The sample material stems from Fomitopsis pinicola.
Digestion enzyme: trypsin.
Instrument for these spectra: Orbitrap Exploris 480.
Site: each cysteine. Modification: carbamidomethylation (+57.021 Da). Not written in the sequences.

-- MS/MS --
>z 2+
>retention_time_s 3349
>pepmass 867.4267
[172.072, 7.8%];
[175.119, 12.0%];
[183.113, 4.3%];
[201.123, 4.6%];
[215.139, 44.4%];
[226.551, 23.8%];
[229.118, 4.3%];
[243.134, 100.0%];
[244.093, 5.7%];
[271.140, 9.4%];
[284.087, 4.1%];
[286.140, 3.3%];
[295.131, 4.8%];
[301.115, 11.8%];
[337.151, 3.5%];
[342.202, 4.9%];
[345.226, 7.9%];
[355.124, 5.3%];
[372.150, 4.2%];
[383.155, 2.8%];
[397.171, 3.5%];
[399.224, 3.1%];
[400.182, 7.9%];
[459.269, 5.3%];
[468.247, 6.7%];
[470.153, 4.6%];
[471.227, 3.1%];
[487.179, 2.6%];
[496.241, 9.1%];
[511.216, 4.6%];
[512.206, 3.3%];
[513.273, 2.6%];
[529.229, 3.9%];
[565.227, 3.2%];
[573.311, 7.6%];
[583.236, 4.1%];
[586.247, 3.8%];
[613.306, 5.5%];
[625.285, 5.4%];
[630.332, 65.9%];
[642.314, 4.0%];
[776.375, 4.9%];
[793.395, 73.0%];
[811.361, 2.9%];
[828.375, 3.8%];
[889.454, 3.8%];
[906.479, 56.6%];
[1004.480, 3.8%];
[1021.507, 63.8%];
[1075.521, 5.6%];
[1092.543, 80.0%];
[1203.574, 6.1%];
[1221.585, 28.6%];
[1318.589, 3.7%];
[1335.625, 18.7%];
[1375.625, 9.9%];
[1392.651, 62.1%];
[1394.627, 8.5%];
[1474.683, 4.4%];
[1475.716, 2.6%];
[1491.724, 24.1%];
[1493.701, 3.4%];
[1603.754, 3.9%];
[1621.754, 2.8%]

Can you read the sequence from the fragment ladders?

From precursor m/z 867.4267 and charge 2+, the neutral mass comes to 1732.839 Da.

y ladder from the C-terminus, baseline water + proton = 19.018:
y1 175.119: +156.101 = R
y3 345.226: +170.107 = a gap (could be A + V, or G + L/I, in either order)
y4 459.269: +114.043 = N
y5 573.311: +114.042 = N
y6 630.332: +57.021 = G
y7 793.395: +163.063 = Y
y8 906.479: +113.084 = L/I
y9 1021.507: +115.028 = D
y10 1092.543: +71.036 = A
y11 1221.585: +129.042 = E
y12 1335.625: +114.040 = N
y13 1392.651: +57.026 = G
y14 1491.724: +99.073 = V
Gap between the last y ion and the whole peptide (MH+): 242.12 = a gap (could be E + L/I, or K + N, in either order)

b series (read from the N-terminus; start 1.007, a proton):
b2 243.134: +242.127 = a gap (could be E + L/I, or K + N, in either order)
b3 342.202: +99.068 = V
b4 399.224: +57.022 = G
b6 642.314: +243.090 = a gap (could be D + Q, or E + N, or G + W, in either order)
b ion 828.375: +186.061 = a gap (could be W, or A + D, or E + G, in either order)

The steps fix (242.127 Da)VGNEADLYGNN(170.107 Da)R, where a mass stands for residues that they leave open. Read L as L or I.

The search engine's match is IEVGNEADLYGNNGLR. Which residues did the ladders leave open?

IE accounts for the 242.127 gap (calc. 242.127).
GL accounts for the 170.107 gap (calc. 170.106).
The whole peptide comes to 1732.838 Da, against 1732.839 measured.

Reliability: 99%
Identified fragments: y1 (175.119); y3 (345.226); y4 (459.269); y5 (573.311); y6 (630.332); y7 (793.395); y8 (906.479); y9 (1021.507); y10 (1092.543); y11 (1221.585); y12 (1335.625); y13 (1392.651); y14 (1491.724); b2 (243.134); b3 (342.202); b4 (399.224); b6 (642.314); b8 (828.375); y6-NH3 (613.306); y7-NH3 (776.375); y8-NH3 (889.454); y9-NH3 (1004.480); y10-NH3 (1075.521); y11-H2O (1203.574); y13-NH3 (1375.625); y14-NH3 (1474.683); b5-NH3 (496.241); b6-NH3 (625.285); a2 (215.139); int GN (172.072); int EV-CO (201.123); int EV (229.118); int NE (244.093); int VGN (271.140); int EVG (286.140); int GNE (301.115); int GNEA (372.150); int EVGN (400.182)